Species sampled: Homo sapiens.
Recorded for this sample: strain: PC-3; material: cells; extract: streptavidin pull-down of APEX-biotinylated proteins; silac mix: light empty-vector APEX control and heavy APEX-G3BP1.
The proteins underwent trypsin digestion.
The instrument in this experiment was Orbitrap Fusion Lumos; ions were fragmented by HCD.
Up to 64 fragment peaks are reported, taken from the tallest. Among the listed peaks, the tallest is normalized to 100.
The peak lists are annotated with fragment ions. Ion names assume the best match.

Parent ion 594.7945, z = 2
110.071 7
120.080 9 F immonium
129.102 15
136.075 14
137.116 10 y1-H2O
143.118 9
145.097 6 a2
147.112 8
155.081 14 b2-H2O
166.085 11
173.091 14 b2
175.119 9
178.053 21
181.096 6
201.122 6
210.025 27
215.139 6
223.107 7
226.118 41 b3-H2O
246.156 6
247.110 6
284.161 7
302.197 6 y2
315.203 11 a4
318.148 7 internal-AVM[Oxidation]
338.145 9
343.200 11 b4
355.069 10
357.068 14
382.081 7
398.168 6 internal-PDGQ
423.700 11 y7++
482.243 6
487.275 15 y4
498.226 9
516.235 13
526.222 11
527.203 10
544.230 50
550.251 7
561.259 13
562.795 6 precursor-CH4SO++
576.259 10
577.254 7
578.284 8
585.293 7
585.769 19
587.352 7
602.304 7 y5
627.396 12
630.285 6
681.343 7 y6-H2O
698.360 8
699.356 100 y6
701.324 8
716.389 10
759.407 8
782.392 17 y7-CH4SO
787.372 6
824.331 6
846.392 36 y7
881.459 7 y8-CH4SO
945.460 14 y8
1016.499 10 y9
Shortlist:
1. ATAVM[Oxidation]PDGQFK[Label:13C(6)15N(2)], confident
Modifications: oxidation on M5 and a heavy SILAC label on K11
Calculated monoisotopic mass: 1187.5736 Da
Precursor mass error: +0.7 ppm
Matched intensity: 45%
Precursor neutral mass: 1187.574 Da
Order not fixed by the main ion series: A1-T2, G8-Q9, F10-K11